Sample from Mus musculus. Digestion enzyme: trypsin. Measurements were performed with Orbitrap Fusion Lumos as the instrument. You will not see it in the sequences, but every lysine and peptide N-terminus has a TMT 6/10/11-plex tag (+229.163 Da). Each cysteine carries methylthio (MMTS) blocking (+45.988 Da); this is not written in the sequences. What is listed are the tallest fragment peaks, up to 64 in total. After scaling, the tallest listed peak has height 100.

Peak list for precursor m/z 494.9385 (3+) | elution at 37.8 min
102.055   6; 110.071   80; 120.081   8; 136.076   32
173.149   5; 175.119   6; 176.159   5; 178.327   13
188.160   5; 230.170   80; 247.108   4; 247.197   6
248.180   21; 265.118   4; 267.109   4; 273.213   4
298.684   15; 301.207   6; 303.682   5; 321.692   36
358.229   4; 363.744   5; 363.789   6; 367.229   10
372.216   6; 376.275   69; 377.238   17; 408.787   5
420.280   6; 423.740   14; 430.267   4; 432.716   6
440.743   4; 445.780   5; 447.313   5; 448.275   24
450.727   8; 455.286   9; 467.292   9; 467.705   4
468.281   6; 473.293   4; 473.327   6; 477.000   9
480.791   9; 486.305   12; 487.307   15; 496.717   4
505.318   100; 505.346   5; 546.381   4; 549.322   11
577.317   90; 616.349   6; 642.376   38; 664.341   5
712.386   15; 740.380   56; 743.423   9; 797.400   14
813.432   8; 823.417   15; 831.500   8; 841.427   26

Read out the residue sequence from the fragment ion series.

The precursor sits at m/z 494.9385 with charge 3+, so the neutral mass is 1481.794 Da.

Beginning at water plus a proton (19.018), read the y ions from the C-terminus:
y1 376.275: +357.257 = K(+229.16)
y2 505.318: +129.043 = E
y3 642.376: +137.058 = H
y4 743.423: +101.047 = T
From the final y ion to the full peptide (MH+): 739.38 = a stretch that the mass alone does not identify

b series, N-terminal end first, starting from the mass of a proton (1.007):
b1 377.238: +376.231 = F with the terminal +229.16
b2 448.275: +71.037 = A
b3 577.317: +129.042 = E
b4 740.380: +163.063 = Y
b5 841.427: +101.047 = T
Difference between MH+ less water and the last b ion: 623.36 = a stretch that the mass alone does not identify

Record: peptide FAEYTHEK, matched; mass 1481.792 Da, calculated.

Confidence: very strong
Explained peaks: 102.06 immonium E; 110.07 immonium H; 120.08 immonium F; 136.08 immonium Y; 230.17 whole tag; 247.11 YT-H2O internal; 265.12 YT internal; 267.11 HE internal; 321.69 y3 2+; 372.22 y4 2+; 376.28 y1; 377.24 b1; 420.28 a2; 430.27 b2-H2O; 448.28 b2; 487.31 y2-H2O; 505.32 y2; 549.32 a3; 577.32 b3; 642.38 y3; 712.39 a4; 740.38 b4; 743.42 y4; 813.43 a5; 823.42 b5-H2O; 841.43 b5